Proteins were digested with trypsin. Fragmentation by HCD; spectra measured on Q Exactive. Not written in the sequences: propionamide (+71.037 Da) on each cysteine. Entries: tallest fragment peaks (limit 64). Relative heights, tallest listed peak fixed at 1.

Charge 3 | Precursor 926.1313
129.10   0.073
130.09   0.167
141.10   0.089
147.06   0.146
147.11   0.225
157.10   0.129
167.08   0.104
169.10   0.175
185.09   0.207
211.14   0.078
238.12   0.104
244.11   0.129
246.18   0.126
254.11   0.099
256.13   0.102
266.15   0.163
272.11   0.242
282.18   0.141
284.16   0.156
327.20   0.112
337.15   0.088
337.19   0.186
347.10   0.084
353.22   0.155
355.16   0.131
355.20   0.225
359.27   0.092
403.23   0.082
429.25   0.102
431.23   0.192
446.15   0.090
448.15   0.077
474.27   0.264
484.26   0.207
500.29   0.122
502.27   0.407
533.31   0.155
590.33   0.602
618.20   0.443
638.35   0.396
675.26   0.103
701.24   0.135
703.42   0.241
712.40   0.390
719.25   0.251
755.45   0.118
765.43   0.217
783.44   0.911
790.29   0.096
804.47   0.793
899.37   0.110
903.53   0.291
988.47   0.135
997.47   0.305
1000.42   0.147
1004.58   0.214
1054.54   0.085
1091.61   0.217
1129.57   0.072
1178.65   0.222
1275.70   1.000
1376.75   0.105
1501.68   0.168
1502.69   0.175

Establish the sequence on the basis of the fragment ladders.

Precursor at m/z 926.1313 and 3+, hence neutral mass 2775.372 Da.

From a start of water plus a proton (19.018), the y ions read from the C-terminal end:
y1 147.11: +128.09 = K
y2 246.18: +99.07 = V
y3 359.27: +113.09 = L/I
y4 533.31: +174.04 = C(+71.04)
y5 590.33: +57.02 = G
y6 703.42: +113.09 = L/I
y7 804.47: +101.05 = T
y8 903.53: +99.06 = V
y9 1004.58: +101.05 = T
y10 1091.61: +87.03 = S
y11 1178.65: +87.04 = S
y12 1275.70: +97.05 = P
y13 1376.75: +101.05 = T
What remains between the final y ion and the whole peptide (MH+)? 1399.63 = residues left unassigned

b series (read from the N-terminus; start 1.007, a proton):
b2 169.10: +168.09 = perhaps A + P (order unknown)
b3 256.13: +87.03 = S
b4 355.20: +99.07 = V
b5 502.27: +147.07 = F
b7 712.40: +210.13 = perhaps L/I + P (order unknown)
b8 783.44: +71.04 = A
b10 1054.54: +271.10 = perhaps C(+71.04) + P (order unknown)
b(n) 1501.68: +447.14 = residues left unassigned

b 1054.54 plus y 1376.75 differs from the neutral mass plus two protons by 346.10 = residues left unassigned

These singly charged ions give only part of the sequence: [168.09 Da]SVF[210.13 Da]A[271.10 Da][346.10 Da]TPSSTVTLGCLVK. L stands for leucine or isoleucine, which have the same mass.

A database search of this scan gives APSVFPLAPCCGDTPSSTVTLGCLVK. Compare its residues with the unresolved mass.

168.09: AP, 168.090 by calculation
210.13: PL, 210.137 by calculation
271.10: PC[Propionamide], 271.099 by calculation
346.10: C[Propionamide]GD, 346.095 by calculation
Whole peptide: calculated 2775.365 Da, measured 2775.372.

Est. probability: 99%
Peak annotations: y1 = 147.11; y2 = 246.18; y3 = 359.27; y4 = 533.31; y5 = 590.33; y6 = 703.42; y7 = 804.47; y8 = 903.53; y9 = 1004.58; y10 = 1091.61; y11 = 1178.65; y12 = 1275.70; y12²⁺ = 638.35; y13 = 1376.75; y18²⁺ = 997.47; b2 = 169.10; b3 = 256.13; b4 = 355.20; b5 = 502.27; b7 = 712.40; b8 = 783.44; b10 = 1054.54; b14 = 1501.68; y1-H2O = 129.10; y1-NH3 = 130.09; y18-H2O²⁺ = 988.47; b3-H2O = 238.12; b4-H2O = 337.19; b5-H2O = 484.26; b8-H2O = 765.43; a2 = 141.10; a4 = 327.20; a5 = 474.27; a8 = 755.45; int(PS-CO) = 157.10; int(PS-H2O) = 167.08; int(PS) = 185.09; int(PL) = 211.14; int(PC-CO) = 244.11; int(PSV-H2O) = 266.15; int(PC) = 272.11; int(PLA) = 282.18; int(PSV) = 284.16; int(CGD) = 347.10; int(FPLA) = 429.25; int(PSVF) = 431.23; int(PCC) = 446.15; int(CGDT) = 448.15; int(PCCGD) = 618.20; int(PCCGDT) = 719.25; b14 isotope = 1502.69